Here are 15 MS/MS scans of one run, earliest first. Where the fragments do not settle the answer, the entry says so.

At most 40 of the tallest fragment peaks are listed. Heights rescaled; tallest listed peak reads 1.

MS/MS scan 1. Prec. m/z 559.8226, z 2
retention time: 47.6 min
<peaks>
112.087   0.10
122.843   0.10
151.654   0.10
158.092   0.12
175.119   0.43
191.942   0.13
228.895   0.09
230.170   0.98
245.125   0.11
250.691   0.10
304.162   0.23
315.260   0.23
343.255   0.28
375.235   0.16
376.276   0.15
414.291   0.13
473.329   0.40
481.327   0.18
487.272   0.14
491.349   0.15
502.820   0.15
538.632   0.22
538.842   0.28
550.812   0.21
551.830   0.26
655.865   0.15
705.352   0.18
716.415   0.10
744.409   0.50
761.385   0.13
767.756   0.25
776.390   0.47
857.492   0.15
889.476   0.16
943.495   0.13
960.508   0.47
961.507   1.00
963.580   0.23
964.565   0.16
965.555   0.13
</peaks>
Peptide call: [TMT6plex]-IASGGELSR (0.99)
Peak identities: whole tag (230.17), b6 (744.41), y8 (776.39), y1 (175.12), a3 (473.33), b1 (343.26), a1 (315.26), parent-H2O 2+ (550.81), y7 (705.35), y3 (375.24), b7 (857.49), b2 (414.29), y1-NH3 (158.09), y2-NH3 (245.13), Imm-R-NH3 (112.09), a6 (716.42)

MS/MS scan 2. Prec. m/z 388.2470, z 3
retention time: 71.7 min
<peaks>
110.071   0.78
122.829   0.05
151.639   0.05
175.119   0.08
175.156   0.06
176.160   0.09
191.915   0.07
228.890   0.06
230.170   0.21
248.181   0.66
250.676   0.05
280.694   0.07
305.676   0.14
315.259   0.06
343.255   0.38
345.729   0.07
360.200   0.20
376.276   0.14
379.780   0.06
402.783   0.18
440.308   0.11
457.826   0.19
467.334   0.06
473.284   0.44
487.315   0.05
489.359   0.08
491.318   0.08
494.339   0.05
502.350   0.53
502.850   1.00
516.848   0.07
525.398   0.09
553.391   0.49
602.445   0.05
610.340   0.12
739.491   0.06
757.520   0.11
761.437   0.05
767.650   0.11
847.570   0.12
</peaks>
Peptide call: [TMT6plex]-IPLHLANR (0.99)
Peak identities: Imm-H (110.07), b3 (553.39), y4 (473.28), b1 (343.26), whole tag (230.17), y3 (360.20), y5 2+ (305.68), y5 (610.34), b2 (440.31), a3 (525.40), y1 (175.12), b4 2+ (345.73), a1 (315.26)

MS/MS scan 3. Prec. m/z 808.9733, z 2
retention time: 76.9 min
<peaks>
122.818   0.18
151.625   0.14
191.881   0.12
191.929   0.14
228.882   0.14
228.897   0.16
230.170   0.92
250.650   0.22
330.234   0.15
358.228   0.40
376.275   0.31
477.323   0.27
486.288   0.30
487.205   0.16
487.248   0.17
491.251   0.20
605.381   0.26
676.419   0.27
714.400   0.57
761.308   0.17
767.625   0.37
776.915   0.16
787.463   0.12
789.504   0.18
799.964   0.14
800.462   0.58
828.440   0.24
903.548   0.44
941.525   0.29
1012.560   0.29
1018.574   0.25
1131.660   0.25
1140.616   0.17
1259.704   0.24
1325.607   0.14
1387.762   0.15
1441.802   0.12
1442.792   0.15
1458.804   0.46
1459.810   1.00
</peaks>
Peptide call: [TMT6plex]-QQLDNLAQTK[TMT6plex] (0.99)
Peak identities: whole tag (230.17), parent-NH3 2+ (800.46), b4 (714.40), y6 (903.55), b1 (358.23), y1 (376.28), b2 (486.29), b7 (1012.56), b6 (941.53), y4 (676.42), y2 (477.32), y3 (605.38), y8 (1131.66), y7 (1018.57), b5 (828.44), y9 (1259.70), y5 (789.50), b8 (1140.62), a1 (330.23), parent-H2O 2+ (799.96)

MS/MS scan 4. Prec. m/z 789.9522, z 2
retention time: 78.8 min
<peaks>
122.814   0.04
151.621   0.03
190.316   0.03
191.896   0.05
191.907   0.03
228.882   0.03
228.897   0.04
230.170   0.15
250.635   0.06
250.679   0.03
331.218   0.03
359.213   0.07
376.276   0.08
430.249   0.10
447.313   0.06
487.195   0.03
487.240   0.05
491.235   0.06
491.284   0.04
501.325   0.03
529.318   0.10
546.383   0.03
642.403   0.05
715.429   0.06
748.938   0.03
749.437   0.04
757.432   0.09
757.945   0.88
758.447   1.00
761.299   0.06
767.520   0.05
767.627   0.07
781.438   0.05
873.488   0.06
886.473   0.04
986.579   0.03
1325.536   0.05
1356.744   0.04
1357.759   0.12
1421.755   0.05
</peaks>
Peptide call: [TMT6plex]-EAVIDEM[Oxidation]VAK[TMT6plex] (0.90)
Peak identities: parent-CH4SO 2+ iso1 (758.45), parent-CH4SO 2+ (757.95), whole tag (230.17), b3 (529.32), b2 (430.25), b5 (757.43), y1 (376.28), b1 (359.21), y2 (447.31), y6-CH4SO (873.49), b4 (642.40), parent-NH3 2+ (781.44), b6 (886.47), y7-CH4SO (986.58), y3 (546.38), a1 (331.22), a3 (501.33)

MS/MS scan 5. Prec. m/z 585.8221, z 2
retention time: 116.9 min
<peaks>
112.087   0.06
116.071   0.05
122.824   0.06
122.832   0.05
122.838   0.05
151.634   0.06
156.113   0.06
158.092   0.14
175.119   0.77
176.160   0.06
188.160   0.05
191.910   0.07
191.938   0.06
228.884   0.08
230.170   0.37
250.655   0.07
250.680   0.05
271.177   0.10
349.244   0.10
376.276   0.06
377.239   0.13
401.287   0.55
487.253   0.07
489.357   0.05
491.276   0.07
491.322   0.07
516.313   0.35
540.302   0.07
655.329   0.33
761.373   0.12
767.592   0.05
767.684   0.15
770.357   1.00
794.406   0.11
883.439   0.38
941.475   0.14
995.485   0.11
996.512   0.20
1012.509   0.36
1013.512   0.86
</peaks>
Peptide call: [TMT6plex]-FYDDLLR (0.99)
Peak identities: b4 (770.36), y1 (175.12), y3 (401.29), b5 (883.44), whole tag (230.17), y4 (516.31), b3 (655.33), y1-NH3 (158.09), b1 (377.24), y6 (794.41), y2-NH3 (271.18), a1 (349.24), b2 (540.30), Imm-R-NH3 (112.09)

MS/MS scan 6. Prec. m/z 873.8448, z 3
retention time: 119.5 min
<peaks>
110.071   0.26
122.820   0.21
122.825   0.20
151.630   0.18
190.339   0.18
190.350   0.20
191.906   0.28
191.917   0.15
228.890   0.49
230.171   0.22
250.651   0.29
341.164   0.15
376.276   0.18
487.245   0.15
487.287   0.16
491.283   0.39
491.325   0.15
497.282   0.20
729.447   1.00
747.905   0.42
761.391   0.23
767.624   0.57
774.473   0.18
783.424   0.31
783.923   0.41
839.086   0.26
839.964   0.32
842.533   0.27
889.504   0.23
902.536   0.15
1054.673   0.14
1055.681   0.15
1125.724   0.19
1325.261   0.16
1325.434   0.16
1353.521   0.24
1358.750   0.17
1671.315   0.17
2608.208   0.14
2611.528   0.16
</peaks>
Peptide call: [TMT6plex]-VFAGAVQNGGQVHAIVLPGGAAK[TMT6plex] (0.90)
Peak identities: y6 (729.45), b13 2+ (747.91), b14 2+ iso1 (783.92), b15 2+ (839.96), b14 2+ (783.42), y7 (842.53), Imm-H (110.07), b16 2+ (889.50), whole tag (230.17), y10 (1125.72), b6 (774.47), y1 (376.28), b7 (902.54), y9 iso1 (1055.68), y9 (1054.67)

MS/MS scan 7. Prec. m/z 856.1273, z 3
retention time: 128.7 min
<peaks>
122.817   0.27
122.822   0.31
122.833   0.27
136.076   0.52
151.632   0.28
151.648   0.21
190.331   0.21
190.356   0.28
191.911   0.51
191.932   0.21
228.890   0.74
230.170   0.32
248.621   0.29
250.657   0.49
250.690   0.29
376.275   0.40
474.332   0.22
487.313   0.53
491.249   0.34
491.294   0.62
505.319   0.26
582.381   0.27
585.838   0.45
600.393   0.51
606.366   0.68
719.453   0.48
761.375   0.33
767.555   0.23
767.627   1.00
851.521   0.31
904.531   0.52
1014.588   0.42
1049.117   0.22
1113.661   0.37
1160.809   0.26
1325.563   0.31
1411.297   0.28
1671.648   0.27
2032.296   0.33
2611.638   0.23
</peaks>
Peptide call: [TMT6plex]-LIGSPPGYVGYEEAGQLTEK[TMT6plex] (0.90)
Peak identities: y3 (606.37), y2-H2O (487.31), y6 (904.53), Imm-Y (136.08), b4 (600.39), y4 (719.45), b8 (1014.59), y1 (376.28), b9 (1113.66), whole tag (230.17), b7 (851.52), b4-H2O (582.38), y2 (505.32)

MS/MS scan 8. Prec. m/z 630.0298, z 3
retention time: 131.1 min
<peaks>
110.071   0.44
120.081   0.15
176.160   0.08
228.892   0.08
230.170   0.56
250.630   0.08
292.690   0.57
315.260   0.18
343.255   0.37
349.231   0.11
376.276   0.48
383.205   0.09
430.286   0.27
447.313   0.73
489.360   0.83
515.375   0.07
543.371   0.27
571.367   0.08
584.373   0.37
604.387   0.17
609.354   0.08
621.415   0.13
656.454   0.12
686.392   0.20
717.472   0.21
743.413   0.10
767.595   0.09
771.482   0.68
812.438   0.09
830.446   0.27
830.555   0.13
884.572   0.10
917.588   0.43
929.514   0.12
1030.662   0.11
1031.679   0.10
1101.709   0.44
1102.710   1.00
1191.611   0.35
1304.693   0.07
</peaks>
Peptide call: [TMT6plex]-DLLDGSVFDIHAK[TMT6plex] (0.90)
Peak identities: y2 (447.31), y3 2+ (292.69), whole tag (230.17), y1 (376.28), Imm-H (110.07), y3 (584.37), b9 (1191.61), a3 (543.37), a2 (430.29), b6 (830.45), b4 (686.39), Imm-F (120.08), b7 (929.51), y4 2+ (349.23), b5 (743.41), b6-H2O (812.44), b3 (571.37), b10 (1304.69)
Apparently also in the isolation window: [TMT6plex]-LSIIDLK[TMT6plex], charge 2, m/z 630.42; its peaks: y2 (489.36), y3 (604.39), b4 (656.45), y4 (717.47), b5 (771.48), y5 (830.56), y6 (917.59)

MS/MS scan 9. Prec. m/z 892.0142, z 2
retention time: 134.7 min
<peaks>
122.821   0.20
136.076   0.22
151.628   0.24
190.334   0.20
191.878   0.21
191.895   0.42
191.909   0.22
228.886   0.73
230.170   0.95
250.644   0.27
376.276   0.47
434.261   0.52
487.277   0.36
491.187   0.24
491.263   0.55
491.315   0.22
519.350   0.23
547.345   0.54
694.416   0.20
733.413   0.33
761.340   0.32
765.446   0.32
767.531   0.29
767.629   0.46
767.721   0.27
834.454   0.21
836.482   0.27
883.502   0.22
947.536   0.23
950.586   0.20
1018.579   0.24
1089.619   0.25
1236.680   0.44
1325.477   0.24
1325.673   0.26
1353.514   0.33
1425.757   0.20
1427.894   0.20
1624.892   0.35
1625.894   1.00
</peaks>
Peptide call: [TMT6plex]-GFIGETLAANGFK[TMT6plex] (0.99)
Peak identities: whole tag (230.17), b3 (547.35), b2 (434.26), y1 (376.28), y10 (1236.68), b5 (733.41), y5 (765.45), y6 (836.48), b9 (1089.62), b8 (1018.58), a3 (519.35), b7 (947.54), parent-NH3 2+ (883.50), b6 (834.45), y4 (694.42)

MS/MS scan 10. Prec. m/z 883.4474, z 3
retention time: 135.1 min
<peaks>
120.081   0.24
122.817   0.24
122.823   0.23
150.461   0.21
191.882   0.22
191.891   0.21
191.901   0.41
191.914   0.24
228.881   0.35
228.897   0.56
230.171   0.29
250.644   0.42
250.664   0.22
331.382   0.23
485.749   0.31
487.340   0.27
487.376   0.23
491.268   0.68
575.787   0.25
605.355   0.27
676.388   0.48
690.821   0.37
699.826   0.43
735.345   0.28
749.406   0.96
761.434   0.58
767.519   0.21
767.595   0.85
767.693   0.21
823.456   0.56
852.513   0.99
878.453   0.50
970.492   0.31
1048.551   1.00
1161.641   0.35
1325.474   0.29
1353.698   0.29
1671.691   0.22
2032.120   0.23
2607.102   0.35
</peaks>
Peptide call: [TMT6plex]-FIDAFM[Oxidation]EDTTALGIEPATAHPR (0.90)
Peak identities: y10 (1048.55), y7 (749.41), b5 (823.46), y8 (878.45), b4 (676.39), y11 (1161.64), b6 (970.49), whole tag (230.17), b3 (605.36), Imm-F (120.08)

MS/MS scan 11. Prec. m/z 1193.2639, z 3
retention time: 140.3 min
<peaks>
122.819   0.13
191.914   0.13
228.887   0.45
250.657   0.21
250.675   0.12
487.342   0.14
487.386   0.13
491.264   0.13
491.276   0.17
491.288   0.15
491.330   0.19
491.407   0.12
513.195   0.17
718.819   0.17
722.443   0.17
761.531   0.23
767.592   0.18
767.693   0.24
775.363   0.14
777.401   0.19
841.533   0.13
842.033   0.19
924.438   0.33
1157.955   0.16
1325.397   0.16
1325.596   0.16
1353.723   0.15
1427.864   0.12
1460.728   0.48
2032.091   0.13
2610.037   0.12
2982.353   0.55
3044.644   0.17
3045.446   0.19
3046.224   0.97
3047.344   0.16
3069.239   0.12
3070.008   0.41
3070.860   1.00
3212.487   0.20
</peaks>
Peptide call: [TMT6plex]-SAEM[Oxidation]IM[Oxidation]GPQDDIATVALLPNEGPEDFQAK[TMT6plex] (0.60)
Peak identities: y11 (1460.73), b6 (924.44), b5 (777.40), y4 (722.44)

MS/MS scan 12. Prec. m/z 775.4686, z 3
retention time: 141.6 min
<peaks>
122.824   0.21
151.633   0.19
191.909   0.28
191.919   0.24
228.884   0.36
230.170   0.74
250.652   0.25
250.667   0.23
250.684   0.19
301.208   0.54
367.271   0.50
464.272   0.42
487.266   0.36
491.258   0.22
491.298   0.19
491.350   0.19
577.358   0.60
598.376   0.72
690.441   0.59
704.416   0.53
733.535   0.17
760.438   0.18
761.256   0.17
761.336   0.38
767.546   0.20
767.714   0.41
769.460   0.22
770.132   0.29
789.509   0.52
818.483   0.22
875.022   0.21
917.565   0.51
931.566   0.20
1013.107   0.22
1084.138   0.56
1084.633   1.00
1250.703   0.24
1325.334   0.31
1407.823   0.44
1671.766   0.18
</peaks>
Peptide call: [TMT6plex]-AYLLVQPDLSFDK[TMT6plex]K[TMT6plex] (0.99)
Peak identities: whole tag (230.17), y6 2+ (598.38), b3 (577.36), b4 (690.44), b1 (301.21), y8 2+ (704.42), b5 (789.51), b6 (917.57), y2 2+ (367.27), y8 (1407.82), b2 (464.27), parent-H2O 3+ (769.46), y2 (733.54)

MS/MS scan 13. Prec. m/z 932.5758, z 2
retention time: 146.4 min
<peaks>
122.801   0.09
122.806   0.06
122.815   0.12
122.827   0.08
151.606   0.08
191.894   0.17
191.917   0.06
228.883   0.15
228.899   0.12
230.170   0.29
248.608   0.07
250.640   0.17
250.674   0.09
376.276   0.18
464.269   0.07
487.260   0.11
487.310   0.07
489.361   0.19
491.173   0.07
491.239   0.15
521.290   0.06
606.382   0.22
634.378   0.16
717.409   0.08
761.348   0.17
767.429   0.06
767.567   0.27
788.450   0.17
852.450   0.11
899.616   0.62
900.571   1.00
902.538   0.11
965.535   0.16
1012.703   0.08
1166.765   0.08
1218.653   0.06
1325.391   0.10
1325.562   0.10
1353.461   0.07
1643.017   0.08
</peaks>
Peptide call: [TMT6plex]-SFGIM[Oxidation]AIPTLVIK[TMT6plex] (0.99)
Peak identities: parent-CH4SO 2+ (900.57), y6 (899.62), whole tag (230.17), a4 (606.38), y2 (489.36), y1 (376.28), b6-CH4SO (788.45), b7 (965.54), b4 (634.38), b6 (852.45), y7 (1012.70), y9-CH4SO (1166.77), b2 (464.27), b3 (521.29)

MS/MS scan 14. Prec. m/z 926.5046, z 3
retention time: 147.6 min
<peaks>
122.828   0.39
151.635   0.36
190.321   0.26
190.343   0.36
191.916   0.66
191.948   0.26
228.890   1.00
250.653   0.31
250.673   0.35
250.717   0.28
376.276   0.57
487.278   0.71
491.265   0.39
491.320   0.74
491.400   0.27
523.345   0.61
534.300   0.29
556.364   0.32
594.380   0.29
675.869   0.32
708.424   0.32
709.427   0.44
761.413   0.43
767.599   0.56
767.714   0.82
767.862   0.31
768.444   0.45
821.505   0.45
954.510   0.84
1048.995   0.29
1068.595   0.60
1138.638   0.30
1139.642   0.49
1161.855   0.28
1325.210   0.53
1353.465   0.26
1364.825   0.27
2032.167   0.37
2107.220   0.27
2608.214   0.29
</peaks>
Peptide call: [TMT6plex]-VLNPDGELAQTAEFGNALNAFK[TMT6plex] (0.90)
Peak identities: b7 (954.51), y2 (523.35), y1 (376.28), y5 (821.51), b5 (768.44), y4 (708.42), b3 (556.36), b9 (1138.64), y3 (594.38)

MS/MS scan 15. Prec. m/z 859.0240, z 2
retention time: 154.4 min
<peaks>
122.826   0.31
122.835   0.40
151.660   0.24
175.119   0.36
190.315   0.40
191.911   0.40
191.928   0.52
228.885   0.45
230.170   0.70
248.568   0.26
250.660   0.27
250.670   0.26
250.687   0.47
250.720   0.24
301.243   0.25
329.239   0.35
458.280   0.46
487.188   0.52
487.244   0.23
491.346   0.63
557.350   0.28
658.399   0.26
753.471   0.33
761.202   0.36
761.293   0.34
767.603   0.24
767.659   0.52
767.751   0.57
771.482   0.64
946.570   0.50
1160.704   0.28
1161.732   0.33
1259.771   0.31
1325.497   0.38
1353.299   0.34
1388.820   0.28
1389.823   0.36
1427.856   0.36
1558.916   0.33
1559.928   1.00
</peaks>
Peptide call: [TMT6plex]-VEVTIPLSFLTLR (0.99)
Peak identities: whole tag (230.17), b5 (771.48), y8 (946.57), b2 (458.28), y1 (175.12), y12 iso1 (1389.82), b1 (329.24), b5-H2O (753.47), y11 (1259.77), y12 (1388.82), b3 (557.35), y10 (1160.70), b4 (658.40), a1 (301.24)

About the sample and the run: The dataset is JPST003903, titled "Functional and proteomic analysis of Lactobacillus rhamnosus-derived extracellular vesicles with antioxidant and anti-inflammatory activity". Sample: Lacticaseibacillus rhamnosus. The study compares the proteomes of naturally secreted extracellular vesicles (EVs) and artificially generated cell-derived vesicles (CDVs) from a water kefir isolate of Lactobacillus rhamnosus. The vesicle types were also compared in antioxidant and anti-inflammatory cell assays. Six samples were TMT 6-plex labelled and pooled into one LC-MS/MS run. The sample: strain: BS-Pro-8 (KCTC 15876BP); material: bacterial vesicles (extracellular vesicles and cell-derived vesicles, pooled); method: TMT 6-plex, nano-LC C18, Orbitrap Exploris 480; tmt channels: extracellular vesicles and cell-derived vesicles. The protease used was trypsin. How were the ions fragmented? By HCD.